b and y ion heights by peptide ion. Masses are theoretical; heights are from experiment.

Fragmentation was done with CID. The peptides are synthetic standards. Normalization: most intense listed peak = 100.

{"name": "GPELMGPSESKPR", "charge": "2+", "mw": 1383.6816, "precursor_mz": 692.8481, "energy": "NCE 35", "mz_values": [272.172, 284.124, 352.190, 397.208, 400.267, 429.227, 487.299, 494.748, 528.249, 551.290, 557.266, 585.270, 616.341, 664.337, 703.373, 800.426, 857.448, 898.398, 985.430, 988.488, 1101.572, 1113.525, 1230.615], "intensity_values": [6, 8, 1, 11, 4, 3, 11, 5, 12, 18, 4, 7, 7, 3, 2, 42, 100, 4, 2, 43, 8, 7, 2], "ann": ["y2", "b3", "y6++", "b4", "y3", "y8++", "y4", "y9++", "b5", "y10++", "b11++", "b6", "y5", "y12++", "y6", "y7", "y8", "b9", "b10", "y9", "y10", "b11", "y11"]}

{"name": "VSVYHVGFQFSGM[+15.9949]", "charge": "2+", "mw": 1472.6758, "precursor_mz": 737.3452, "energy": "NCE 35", "mz_values": [223.075, 286.176, 310.107, 445.232, 449.239, 457.175, 509.261, 513.229, 582.795, 585.234, 586.298, 594.761, 626.311, 644.295, 654.822, 685.367, 687.811, 742.388, 789.324, 888.392, 889.457, 1017.515, 1025.451, 1164.584, 1188.514, 1251.616, 1287.583, 1308.637], "intensity_values": [12, 2, 30, 2, 2, 48, 4, 4, 3, 28, 34, 8, 6, 53, 5, 40, 22, 3, 28, 23, 59, 100, 31, 89, 22, 47, 6, 28], "ann": ["y2", "b3", "y3", "b8++", "b4", "y4", "b9++", "y9++", "b10++", "y5", "b5", "y10++", "b11++", "y11++", "b12++", "b6", "y12++", "b7", "y7", "y8", "b8", "b9", "y9", "b10", "y10", "b11", "y11", "b12"]}

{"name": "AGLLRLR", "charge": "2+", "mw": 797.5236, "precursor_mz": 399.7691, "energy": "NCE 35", "mz_values": [129.066, 175.119, 242.150, 279.198, 288.203, 312.713, 335.740, 355.234, 364.250, 444.304, 511.335, 557.388, 624.419, 670.472, 727.494], "intensity_values": [7, 100, 48, 20, 59, 4, 39, 27, 46, 18, 93, 25, 89, 4, 4], "ann": ["b2", "y1", "b3", "y4++", "y2", "b6++", "y5++", "b4", "y6++", "y3", "b5", "y4", "b6", "y5", "y6"]}

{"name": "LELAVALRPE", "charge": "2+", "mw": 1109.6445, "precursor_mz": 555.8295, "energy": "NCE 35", "mz_values": [243.134, 245.113, 342.706, 356.218, 401.214, 427.255, 433.777, 434.766, 482.303, 499.287, 514.298, 526.324, 585.336, 597.361, 684.404, 710.445, 755.441, 866.546, 868.525, 963.599, 997.568], "intensity_values": [11, 53, 2, 11, 30, 21, 9, 6, 23, 45, 30, 32, 47, 38, 32, 34, 23, 100, 19, 4, 2], "ann": ["b2", "y2", "y6++", "b3", "y3", "b4", "b8++", "y8++", "b9++", "y9++", "y4", "b5", "y5", "b6", "y6", "b7", "y7", "b8", "y8", "b9", "y9"]}

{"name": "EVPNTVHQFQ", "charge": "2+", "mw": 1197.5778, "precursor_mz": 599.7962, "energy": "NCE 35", "mz_values": [229.118, 422.203, 485.741, 526.762, 541.262, 559.262, 640.330, 658.331, 759.378, 970.474, 1052.516], "intensity_values": [3, 1, 100, 4, 2, 7, 2, 2, 2, 15, 5], "ann": ["b2", "y3", "y8++", "b9++", "b5", "y4", "b6", "y5", "y6", "y8", "b9"]}

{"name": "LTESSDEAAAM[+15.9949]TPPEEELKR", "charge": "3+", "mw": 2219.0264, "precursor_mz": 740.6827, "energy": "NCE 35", "mz_values": [215.139, 344.182, 431.214, 450.743, 499.269, 549.793, 623.311, 633.273, 658.829, 674.383, 694.348, 729.867, 794.388, 833.352, 851.901, 895.417, 938.933, 975.427, 997.531, 1003.455, 1053.978, 1223.510], "intensity_values": [2, 2, 2, 1, 10, 3, 3, 2, 11, 2, 9, 12, 9, 2, 15, 18, 44, 1, 3, 100, 15, 1], "ann": ["b2", "b3", "b4", "y7++", "y8++", "y9++", "y10++", "b6", "y11++", "y5", "y12++", "y13++", "y14++", "b8", "y15++", "y16++", "y17++", "b10", "y8", "y18++", "y19++", "b12"]}

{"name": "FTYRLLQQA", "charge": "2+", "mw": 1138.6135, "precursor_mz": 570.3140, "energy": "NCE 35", "mz_values": [218.114, 249.123, 346.172, 397.732, 412.187, 446.256, 459.256, 461.761, 496.780, 525.790, 681.372, 728.441, 794.456, 891.505, 922.515, 992.552], "intensity_values": [18, 8, 22, 3, 2, 5, 8, 17, 3, 85, 19, 6, 100, 19, 99, 3], "ann": ["y2", "b2", "y3", "b6++", "b3", "y7++", "y4", "b7++", "y8++", "b8++", "b5", "y6", "b6", "y7", "b7", "y8"]}

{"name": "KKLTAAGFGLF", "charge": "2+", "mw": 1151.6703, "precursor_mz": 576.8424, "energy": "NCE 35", "mz_values": [166.086, 257.197, 279.170, 336.192, 370.281, 409.250, 437.761, 471.329, 483.260, 494.303, 512.795, 540.282, 542.366, 611.319, 613.403, 670.425, 682.356, 783.404, 817.493, 874.515, 896.488, 987.599, 1024.583], "intensity_values": [2, 2, 4, 2, 5, 2, 4, 12, 3, 100, 1, 6, 10, 4, 17, 6, 4, 8, 15, 12, 3, 18, 7], "ann": ["y1", "b2", "y2", "y3", "b3", "b8++", "b9++", "b4", "y4", "b10++", "y10++", "y5", "b5", "y6", "b6", "b7", "y7", "y8", "b8", "b9", "y9", "b10", "y10"]}

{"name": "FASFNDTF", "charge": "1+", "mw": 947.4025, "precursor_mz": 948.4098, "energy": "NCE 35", "mz_values": [306.145, 453.213, 496.204, 567.256, 643.272, 682.283, 730.304, 783.331, 801.341], "intensity_values": [1, 2, 5, 10, 10, 36, 33, 100, 5], "ann": ["b3", "b4", "y4", "b5", "y5", "b6", "y6", "b7", "y7"]}

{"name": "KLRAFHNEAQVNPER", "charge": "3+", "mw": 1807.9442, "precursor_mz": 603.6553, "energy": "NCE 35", "mz_values": [175.119, 371.696, 377.230, 398.287, 401.214, 407.214, 434.251, 469.325, 471.736, 498.772, 515.257, 528.757, 534.291, 614.326, 616.393, 647.854, 670.821, 704.876, 706.339, 742.384, 753.452, 784.390, 813.421, 817.924, 840.932, 867.495, 942.464, 996.537, 1056.507, 1067.574], "intensity_values": [3, 1, 22, 3, 25, 2, 23, 3, 1, 100, 48, 3, 89, 55, 11, 26, 1, 37, 8, 58, 32, 8, 68, 29, 8, 3, 20, 2, 12, 4], "ann": ["y1", "y6++", "b6++", "b3", "y3", "y7++", "b7++", "b4", "y8++", "b8++", "y4", "y9++", "b9++", "y5", "b5", "b11++", "y11++", "b12++", "y12++", "y6", "b6", "y13++", "y7", "b14++", "y14++", "b7", "y8", "b8", "y9", "b9"]}

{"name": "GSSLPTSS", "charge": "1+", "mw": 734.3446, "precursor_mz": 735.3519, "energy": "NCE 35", "mz_values": [345.177, 391.182, 442.230, 504.266, 543.277, 591.298, 630.309], "intensity_values": [2, 100, 2, 4, 6, 2, 23], "ann": ["b4", "y4", "b5", "y5", "b6", "y6", "b7"]}

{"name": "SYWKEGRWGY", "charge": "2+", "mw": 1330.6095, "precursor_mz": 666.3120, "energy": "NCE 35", "mz_values": [239.103, 251.103, 319.656, 384.177, 425.182, 437.182, 448.225, 454.225, 541.264, 547.264, 565.277, 575.775, 581.283, 622.796, 638.305, 694.320, 751.341, 767.347, 895.442, 907.442, 1081.521, 1093.521, 1150.543], "intensity_values": [4, 9, 2, 2, 14, 11, 9, 7, 79, 23, 27, 64, 11, 45, 100, 16, 5, 93, 38, 12, 12, 2, 7], "ann": ["y2", "b2", "y5++", "y6++", "y3", "b3", "y7++", "b7++", "y8++", "b8++", "b4", "b9++", "y4", "y9++", "y5", "b5", "b6", "y6", "y7", "b7", "y8", "b8", "b9"]}

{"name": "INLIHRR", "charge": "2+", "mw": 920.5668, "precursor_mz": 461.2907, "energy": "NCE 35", "mz_values": [175.119, 228.134, 291.185, 296.184, 331.220, 341.218, 347.727, 374.235, 404.749, 454.302, 468.279, 581.363, 591.361, 694.447, 747.462, 808.490], "intensity_values": [80, 99, 16, 11, 16, 79, 52, 20, 89, 5, 24, 16, 17, 13, 100, 4], "ann": ["y1", "b2", "y4++", "b5++", "y2", "b3", "y5++", "b6++", "y6++", "b4", "y3", "y4", "b5", "y5", "b6", "y6"]}

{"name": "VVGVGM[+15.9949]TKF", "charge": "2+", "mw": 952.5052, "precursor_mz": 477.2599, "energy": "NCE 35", "mz_values": [166.086, 199.144, 256.166, 294.181, 355.234, 378.191, 395.229, 412.255, 427.726, 542.264, 559.291, 599.286, 660.339, 698.354, 755.376, 788.433, 854.444], "intensity_values": [10, 28, 6, 2, 11, 6, 17, 1, 6, 1, 2, 27, 4, 4, 100, 21, 3], "ann": ["y1", "b2", "b3", "y2", "b4", "y7++", "y3", "b5", "y8++", "y4", "b6", "y5", "b7", "y6", "y7", "b8", "y8"]}